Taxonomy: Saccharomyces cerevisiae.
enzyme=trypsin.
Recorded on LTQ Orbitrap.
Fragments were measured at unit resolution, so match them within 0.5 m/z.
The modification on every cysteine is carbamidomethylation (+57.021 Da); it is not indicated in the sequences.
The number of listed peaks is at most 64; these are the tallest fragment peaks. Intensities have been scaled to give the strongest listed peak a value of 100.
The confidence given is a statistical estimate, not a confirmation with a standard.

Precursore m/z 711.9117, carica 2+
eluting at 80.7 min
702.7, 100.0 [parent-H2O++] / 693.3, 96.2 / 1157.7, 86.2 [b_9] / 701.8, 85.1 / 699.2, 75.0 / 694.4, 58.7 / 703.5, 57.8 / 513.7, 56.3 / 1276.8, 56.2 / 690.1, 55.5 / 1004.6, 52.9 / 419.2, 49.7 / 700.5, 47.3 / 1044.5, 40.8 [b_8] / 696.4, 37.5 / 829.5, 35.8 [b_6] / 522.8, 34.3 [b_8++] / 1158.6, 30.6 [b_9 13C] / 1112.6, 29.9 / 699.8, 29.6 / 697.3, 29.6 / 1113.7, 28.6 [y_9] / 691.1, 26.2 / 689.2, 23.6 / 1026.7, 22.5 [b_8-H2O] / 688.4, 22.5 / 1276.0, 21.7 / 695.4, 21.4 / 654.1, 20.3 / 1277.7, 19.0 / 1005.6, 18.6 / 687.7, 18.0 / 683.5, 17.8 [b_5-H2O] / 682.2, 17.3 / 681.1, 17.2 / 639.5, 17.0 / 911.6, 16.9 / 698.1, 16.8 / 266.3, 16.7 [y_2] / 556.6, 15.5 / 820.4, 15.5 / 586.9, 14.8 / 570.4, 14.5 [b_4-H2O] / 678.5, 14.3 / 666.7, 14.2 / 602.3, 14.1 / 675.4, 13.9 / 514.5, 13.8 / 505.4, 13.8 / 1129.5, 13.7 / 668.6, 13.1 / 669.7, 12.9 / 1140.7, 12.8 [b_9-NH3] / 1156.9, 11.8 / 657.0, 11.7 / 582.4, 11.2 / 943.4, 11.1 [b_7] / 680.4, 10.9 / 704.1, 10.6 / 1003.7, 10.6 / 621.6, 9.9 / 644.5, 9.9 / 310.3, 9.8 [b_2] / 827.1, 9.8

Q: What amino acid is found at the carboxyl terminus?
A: Lysine (K)

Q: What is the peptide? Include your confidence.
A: {"R(+6)FDYLQNTILK(+6)": "good"}

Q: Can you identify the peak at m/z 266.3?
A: The ion y_2 accounts for m/z 266.3: the last 2 residues (LK), charge 1+.